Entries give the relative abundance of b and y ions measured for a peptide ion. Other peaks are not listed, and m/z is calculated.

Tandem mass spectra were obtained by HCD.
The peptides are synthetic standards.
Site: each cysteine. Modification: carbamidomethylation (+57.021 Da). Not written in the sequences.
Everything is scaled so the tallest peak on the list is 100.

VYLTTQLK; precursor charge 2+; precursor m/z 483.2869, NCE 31
147.1128,10 [y1] 260.1969,8 [y2] 263.1390,43 [b2] 352.2211,2 [y6++] 376.2231,3 [b3]
388.2554,7 [y3] 433.7527,1 [y7++] 477.2708,1 [b4] 489.3031,15 [y4] 590.3508,47 [y5]
703.4349,100 [y6] 866.4982,27 [y7]

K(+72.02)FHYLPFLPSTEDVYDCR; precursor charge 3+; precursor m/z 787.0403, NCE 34
175.1190,11 [y1] 324.6606,1 [b4++] 348.1918,8 [b2] 381.2027,4 [b5++] 429.7291,12 [b6++]
478.6925,15 [y7++] 485.2507,33 [b3] 503.2633,5 [b7++] 559.8053,1 [b8++] 648.3140,49 [b4]
761.3981,100 [b5] 858.4509,8 [b6] 1005.5193,71 [b7] 1118.6033,44 [b8] 1302.6881,1 [b10]

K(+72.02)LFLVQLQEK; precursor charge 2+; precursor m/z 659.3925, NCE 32
147.1128,9 [y1] 276.1554,9 [y2] 314.2074,60 [b2] 372.7162,1 [y6++] 404.2140,14 [y3]
457.7891,1 [b7++] 461.2758,61 [b3] 502.7924,1 [y8++] 517.2980,26 [y4] 559.3344,1 [y9++]
574.3599,10 [b4] 645.3566,31 [y5] 673.4283,3 [b5] 744.4250,50 [y6] 801.4869,2 [b6]
857.5091,38 [y7] 914.5710,1 [b7] 1004.5775,100 [y8] 1042.6295,1 [b8] 1117.6616,17 [y9]

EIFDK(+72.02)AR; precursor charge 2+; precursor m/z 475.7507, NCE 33
175.1190,21 [y1] 243.1339,8 [b2] 246.1561,18 [y2] 281.1532,1 [y4++] 354.6874,9 [y5++]
411.2294,1 [y6++] 446.2722,49 [y3] 561.2991,75 [y4] 708.3675,100 [y5] 821.4516,3 [y6]

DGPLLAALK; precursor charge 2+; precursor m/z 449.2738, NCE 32
147.1128,49 [y1] 173.0557,23 [b2] 260.1969,26 [y2] 270.1085,23 [b3] 331.2340,15 [y3]
363.2496,85 [y7++] 383.1925,3 [b4] 391.7604,4 [y8++] 402.2711,52 [y4] 496.2766,3 [b5]
515.3552,100 [y5] 567.3137,2 [b6] 628.4392,43 [y6] 638.3508,3 [b7] 725.4920,18 [y7]
751.4349,2 [b8] 782.5134,1 [y8]